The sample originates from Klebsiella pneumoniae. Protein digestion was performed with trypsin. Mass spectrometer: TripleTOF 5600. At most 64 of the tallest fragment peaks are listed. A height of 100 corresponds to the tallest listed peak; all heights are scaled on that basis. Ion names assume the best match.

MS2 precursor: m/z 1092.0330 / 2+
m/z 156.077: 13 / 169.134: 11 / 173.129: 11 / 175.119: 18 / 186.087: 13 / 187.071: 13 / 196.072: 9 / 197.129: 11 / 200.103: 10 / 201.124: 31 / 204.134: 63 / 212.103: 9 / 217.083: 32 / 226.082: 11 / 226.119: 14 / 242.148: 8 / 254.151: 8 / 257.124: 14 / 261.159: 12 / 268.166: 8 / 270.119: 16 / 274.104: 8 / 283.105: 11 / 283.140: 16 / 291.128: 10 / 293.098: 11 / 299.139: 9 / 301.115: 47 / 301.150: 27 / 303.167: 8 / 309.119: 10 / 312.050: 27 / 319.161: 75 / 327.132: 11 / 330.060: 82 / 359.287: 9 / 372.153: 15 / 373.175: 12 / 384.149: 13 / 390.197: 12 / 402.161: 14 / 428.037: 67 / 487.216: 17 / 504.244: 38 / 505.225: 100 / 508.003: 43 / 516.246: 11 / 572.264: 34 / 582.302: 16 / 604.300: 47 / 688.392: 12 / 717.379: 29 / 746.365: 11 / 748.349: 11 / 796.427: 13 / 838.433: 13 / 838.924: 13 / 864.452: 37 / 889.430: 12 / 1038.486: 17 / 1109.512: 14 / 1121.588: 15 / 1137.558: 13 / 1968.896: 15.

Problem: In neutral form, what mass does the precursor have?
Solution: 2182.051 Da, i.e. (m/z − 1.00728) × 2.

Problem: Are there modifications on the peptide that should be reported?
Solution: Modifications to report: none.

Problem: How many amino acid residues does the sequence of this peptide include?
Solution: It has 21 residues.

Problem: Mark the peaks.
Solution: 204.13: y2, 319.16: y3, 505.23: y5, 604.30: y6, 717.38: y7, 864.45: y8, 1121.59: y11, 201.12: b2, 373.18: b4, 572.26: b6, 301.15: y3-18, 487.22: y5-18, 173.13: a2, 257.12: internal GQA, 274.10: internal TDG, 301.12: internal DGQ, 372.15: internal DGQA, 402.16: internal TDGQ

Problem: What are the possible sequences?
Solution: VTDGQAFDLDASVFLVGEDGK
Match confidence: 99%

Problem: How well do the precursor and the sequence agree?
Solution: +3.9 ppm, based on a calculated m/z of 1092.0288.

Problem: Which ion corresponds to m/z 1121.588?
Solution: m/z 1121.588 is y11: the last 11 residues (ASVFLVGEDGK), charge 1+.